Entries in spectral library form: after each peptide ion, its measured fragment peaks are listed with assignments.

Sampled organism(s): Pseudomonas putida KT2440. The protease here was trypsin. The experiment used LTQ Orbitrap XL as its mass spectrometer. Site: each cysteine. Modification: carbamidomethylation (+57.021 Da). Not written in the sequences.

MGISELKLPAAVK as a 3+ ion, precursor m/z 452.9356
104.053 | 1.00 = immonium M
120.081 | 0.19
129.102 | 0.58 = y1-H2O
130.086 | 0.19 = y1-NH3
143.118 | 0.27 = GI-CO internal
147.113 | 0.31 = y1
171.112 | 0.13 = GI internal
175.119 | 0.02
189.069 | 0.08 = b2
217.082 | 0.03 = SE internal
240.133 | 0.06 = PAA internal
242.185 | 0.02 = LK internal
243.157 | 0.07 = y5²⁺
246.180 | 0.10 = y2
485.308 | 0.44 = y5
528.323 | 0.24 = y10²⁺
564.311 | 0.10
584.870 | 0.02 = y11²⁺
598.388 | 0.25 = y6
613.378 | 0.72 = y12²⁺
726.485 | 0.19 = y7
839.577 | 0.06 = y8
980.568 | 0.02
1055.647 | 0.05 = y10
Estimated probability: 99%